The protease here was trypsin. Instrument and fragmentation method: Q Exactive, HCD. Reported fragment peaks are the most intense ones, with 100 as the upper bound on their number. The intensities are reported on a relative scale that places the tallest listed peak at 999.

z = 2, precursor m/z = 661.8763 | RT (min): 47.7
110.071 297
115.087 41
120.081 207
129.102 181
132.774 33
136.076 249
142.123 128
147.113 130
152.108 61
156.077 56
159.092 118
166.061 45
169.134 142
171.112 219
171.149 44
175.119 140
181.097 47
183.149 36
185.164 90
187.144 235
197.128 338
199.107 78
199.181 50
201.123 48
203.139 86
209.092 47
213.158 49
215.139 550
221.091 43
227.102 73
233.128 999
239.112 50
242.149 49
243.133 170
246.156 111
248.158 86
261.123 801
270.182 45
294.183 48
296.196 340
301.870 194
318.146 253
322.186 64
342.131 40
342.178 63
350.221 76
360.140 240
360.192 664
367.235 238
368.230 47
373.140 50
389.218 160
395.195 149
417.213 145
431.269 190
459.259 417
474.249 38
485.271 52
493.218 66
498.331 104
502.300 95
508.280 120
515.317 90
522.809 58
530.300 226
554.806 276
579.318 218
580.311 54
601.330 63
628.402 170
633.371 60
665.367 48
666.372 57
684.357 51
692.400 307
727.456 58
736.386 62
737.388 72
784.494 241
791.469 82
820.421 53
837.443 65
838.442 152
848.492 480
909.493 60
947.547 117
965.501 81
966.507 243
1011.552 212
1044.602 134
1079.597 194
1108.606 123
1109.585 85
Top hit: LTPYGVLALM(+15.99)TK (confidence 99%)
PTMs: oxidation on M10
Monoisotopic mass: 1321.7316 Da
Error: +4.9 ppm
Intensity explained: 37%
Bonds covered: 10 of 11
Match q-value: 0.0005
Residues the ladder does not order: L1-T2
Interpreted peaks: 129.102 = y(1)-H2O; 136.076 = immonium Y; 147.113 = y(1); 187.144 = a(2); 197.128 = b(2)-H2O; 215.139 = b(2); 248.158 = y(2); 270.182 = int. GVL; 294.183 = b(3)-H2O; 318.146 = int. PYG; 395.195 = y(3); 417.213 = int. PYGV; 508.280 = y(4); 515.317 = y(5)-CH4SO; 522.809 = y(10)-CH4SO++; 530.300 = int. PYGVL; 554.806 = y(10)++; 579.318 = y(5); 601.330 = int. PYGVLA; 628.402 = y(6)-CH4SO; 692.400 = y(6); 784.494 = y(8)-CH4SO; 791.469 = y(7); 848.492 = y(8); 1011.552 = y(9); 1044.602 = y(10)-CH4SO; 1108.606 = y(10)